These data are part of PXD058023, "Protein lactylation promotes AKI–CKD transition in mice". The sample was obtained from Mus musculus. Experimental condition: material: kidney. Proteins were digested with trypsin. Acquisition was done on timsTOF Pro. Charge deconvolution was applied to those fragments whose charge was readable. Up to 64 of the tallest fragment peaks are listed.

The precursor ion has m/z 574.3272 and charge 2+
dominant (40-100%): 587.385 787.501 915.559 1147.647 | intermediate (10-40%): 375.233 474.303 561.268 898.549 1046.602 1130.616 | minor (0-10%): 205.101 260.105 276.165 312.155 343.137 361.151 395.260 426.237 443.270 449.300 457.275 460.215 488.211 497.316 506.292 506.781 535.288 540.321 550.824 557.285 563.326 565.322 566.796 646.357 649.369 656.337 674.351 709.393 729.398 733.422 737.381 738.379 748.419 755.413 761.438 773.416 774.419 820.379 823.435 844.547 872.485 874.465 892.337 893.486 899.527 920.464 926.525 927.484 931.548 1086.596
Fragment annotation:
mz,ion
276.165,y2+ +TR
375.233,y3+ +V
474.303,y4+ +V
587.385,y5+ +L
787.501,y6+ +K[+72.0211]
915.559,y7+ +Q
1046.602,y8+ +M
361.151,b3+ +TMQ
561.268,b4+ +K[+72.0211]
674.351,b5+ +L
773.416,b6+ +V
872.485,b7+ +V
457.275,y4-NH3+
656.337,b5-H2O+
755.413,b6-H2O+
205.101,a2+
646.357,a5+
565.322,precursor-H2O++
1147.647,precursor+
260.105,int. MQ
Top candidate: TMQK[+72.0211]LVVTR
Confidence: 0.90
Mods: lactylation on K4
Formula: C49H90N14O15S
Theoretical neutral mass: 1146.6431 Da
Share of listed intensity explained: 79%
Backbone bonds with an ion: 7 of 8
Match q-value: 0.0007
From protein: Prostaglandin reductase-3 (Ptgr3, Q8BGC4)
Protein's organism: Mus musculus